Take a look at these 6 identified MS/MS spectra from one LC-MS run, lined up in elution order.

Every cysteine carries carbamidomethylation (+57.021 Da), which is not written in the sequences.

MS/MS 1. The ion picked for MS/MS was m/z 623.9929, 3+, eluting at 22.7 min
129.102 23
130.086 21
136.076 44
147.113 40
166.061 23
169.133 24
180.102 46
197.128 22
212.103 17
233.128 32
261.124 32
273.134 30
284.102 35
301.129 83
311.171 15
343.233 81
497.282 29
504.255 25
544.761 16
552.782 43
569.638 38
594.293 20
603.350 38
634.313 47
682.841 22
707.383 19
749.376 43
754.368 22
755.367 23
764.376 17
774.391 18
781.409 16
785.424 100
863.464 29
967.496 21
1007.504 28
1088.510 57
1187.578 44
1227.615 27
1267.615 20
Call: YHGVRPAPEPYPYPVK
Reliability: very strong, 99%
Annotated peaks: 129.10 = y1-H2O, 130.09 = y1-NH3, 136.08 = immonium Y, 147.11 = y1, 169.13 = PV-CO internal, 197.13 = PV internal, 233.13 = PY-CO internal, 261.12 = PY internal, 273.13 = a2, 301.13 = b2, 343.23 = y3, 504.26 = b9 2+, 552.78 = b10 2+, 569.64 = y15 3+, 603.35 = y5, 634.31 = b11 2+, 682.84 = b12 2+, 707.38 = y12 2+, 755.37 = b13-H2O 2+, 764.38 = b13 2+, 781.41 = b7, 785.42 = y14 2+, 863.46 = y7, 1007.50 = b9, 1267.62 = b11

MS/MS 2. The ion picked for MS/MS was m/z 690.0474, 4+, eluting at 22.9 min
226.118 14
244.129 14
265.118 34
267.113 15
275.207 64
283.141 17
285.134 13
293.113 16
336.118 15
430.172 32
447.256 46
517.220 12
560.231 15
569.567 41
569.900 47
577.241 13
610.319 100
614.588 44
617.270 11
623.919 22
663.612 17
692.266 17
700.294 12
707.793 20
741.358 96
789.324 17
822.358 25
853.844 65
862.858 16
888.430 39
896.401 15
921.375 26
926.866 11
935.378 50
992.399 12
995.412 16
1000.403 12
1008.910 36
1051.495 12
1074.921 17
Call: YEHFDKGDYQDHGNYFMYGDKK
Reliability: very strong, 99%
Annotated peaks: 244.13 = DK internal, 265.12 = a2, 275.21 = y2, 285.13 = HF internal, 293.11 = b2, 336.12 = GDY internal, 430.17 = b3, 447.26 = y4, 569.57 = b14 3+, 569.90 = b14 3+ isotope, 577.24 = b4, 610.32 = y5, 623.92 = b15 3+, 692.27 = b5, 741.36 = y6, 822.36 = y20 3+, 853.84 = b14 2+, 888.43 = y7, 926.87 = b15-NH3 2+, 935.38 = b15 2+, 1000.40 = b16-NH3 2+, 1008.91 = b16 2+, 1051.50 = y8

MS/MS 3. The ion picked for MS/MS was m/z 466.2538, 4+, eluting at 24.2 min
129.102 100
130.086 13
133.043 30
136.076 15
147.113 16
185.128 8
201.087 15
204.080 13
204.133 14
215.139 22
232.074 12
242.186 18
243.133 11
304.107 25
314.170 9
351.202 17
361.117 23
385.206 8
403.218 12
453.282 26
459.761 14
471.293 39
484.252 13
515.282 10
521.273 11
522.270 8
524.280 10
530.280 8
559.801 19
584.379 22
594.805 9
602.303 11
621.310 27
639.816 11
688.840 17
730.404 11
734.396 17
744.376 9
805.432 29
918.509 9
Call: KLQTLCAEIAIHEAHK
Reliability: very strong, 99%
Annotated peaks: 129.10 = y1-H2O, 130.09 = y1-NH3, 133.04 = immonium C(cam), 147.11 = y1, 185.13 = IA internal, 201.09 = AE internal, 204.08 = CA-CO internal, 215.14 = TL internal, 232.07 = CA internal, 242.19 = b2, 243.13 = EI internal, 314.17 = AEI internal, 361.12 = CAE internal, 385.21 = AEIA internal, 403.22 = y7 2+, 453.28 = b4-H2O, 459.76 = y8 2+, 471.29 = b4, 484.25 = y4, 515.28 = y9-H2O 2+, 524.28 = y9 2+, 559.80 = y10 2+, 584.38 = b5, 621.31 = y5, 639.82 = y11 2+, 734.40 = y6, 805.43 = y7, 918.51 = y8

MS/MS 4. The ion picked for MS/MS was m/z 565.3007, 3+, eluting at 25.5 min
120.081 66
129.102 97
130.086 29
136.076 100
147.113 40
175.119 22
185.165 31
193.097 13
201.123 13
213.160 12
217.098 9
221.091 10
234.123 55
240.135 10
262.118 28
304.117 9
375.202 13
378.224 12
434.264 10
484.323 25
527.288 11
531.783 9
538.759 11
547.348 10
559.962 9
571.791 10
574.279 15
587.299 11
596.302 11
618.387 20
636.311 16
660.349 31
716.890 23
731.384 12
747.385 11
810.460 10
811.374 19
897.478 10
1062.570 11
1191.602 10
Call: NFLKEYGSHAITSVK
Reliability: very strong, 99%
Annotated peaks: 120.08 = immonium F, 129.10 = y1-H2O, 130.09 = y1-NH3, 136.08 = immonium Y, 147.11 = y1, 193.10 = YG-CO internal, 221.09 = YG internal, 234.12 = a2, 262.12 = b2, 375.20 = b3, 378.22 = y7 2+, 434.26 = y4, 527.29 = y14 3+, 531.78 = y10 2+, 538.76 = b9 2+, 547.35 = y5, 574.28 = b10 2+, 587.30 = y11-H2O 2+, 596.30 = y11 2+, 618.39 = y6, 660.35 = y12 2+, 716.89 = y13 2+, 1062.57 = y10, 1191.60 = y11

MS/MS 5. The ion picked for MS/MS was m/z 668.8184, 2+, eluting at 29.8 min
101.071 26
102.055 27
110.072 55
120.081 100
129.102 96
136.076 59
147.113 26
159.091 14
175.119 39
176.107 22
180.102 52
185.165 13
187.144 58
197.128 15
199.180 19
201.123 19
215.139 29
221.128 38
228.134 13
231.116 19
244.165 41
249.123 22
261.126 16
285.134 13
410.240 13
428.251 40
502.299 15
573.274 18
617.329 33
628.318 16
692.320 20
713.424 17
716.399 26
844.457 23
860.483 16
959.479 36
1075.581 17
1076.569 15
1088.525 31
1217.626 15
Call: FTEDQVDDVLR
Reliability: strong, 90%
Annotated peaks: 101.07 = immonium Q, 102.06 = immonium E, 120.08 = immonium F, 175.12 = y1, 221.13 = a2, 231.12 = b2-H2O, 249.12 = b2, 502.30 = y4, 617.33 = y5, 716.40 = y6, 844.46 = y7, 959.48 = y8, 1088.53 = y9

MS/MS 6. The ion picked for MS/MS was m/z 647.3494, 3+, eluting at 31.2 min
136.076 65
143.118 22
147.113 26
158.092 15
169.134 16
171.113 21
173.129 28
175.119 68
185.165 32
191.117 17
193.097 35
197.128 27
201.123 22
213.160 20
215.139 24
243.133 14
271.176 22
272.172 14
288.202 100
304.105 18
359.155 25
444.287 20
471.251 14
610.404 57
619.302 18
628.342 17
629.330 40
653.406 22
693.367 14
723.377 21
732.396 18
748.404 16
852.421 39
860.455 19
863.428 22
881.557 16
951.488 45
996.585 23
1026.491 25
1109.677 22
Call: GYGNENPVIDGTIPLKPR
Reliability: strong, 90%
Annotated peaks: 136.08 = immonium Y, 158.09 = y1-NH3, 175.12 = y1, 193.10 = a2, 272.17 = y2, 610.40 = y5, 628.34 = y17 3+, 881.56 = y8, 996.59 = y9, 1109.68 = y10

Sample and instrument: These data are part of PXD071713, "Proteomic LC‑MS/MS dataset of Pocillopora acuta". Taxon: Pocillopora acuta. Sample conditions: material: whole larvae (pool of 10); time: stage 4 settler. The digestion used trypsin. The instrument was Q Exactive HF, and the fragmentation method was HCD.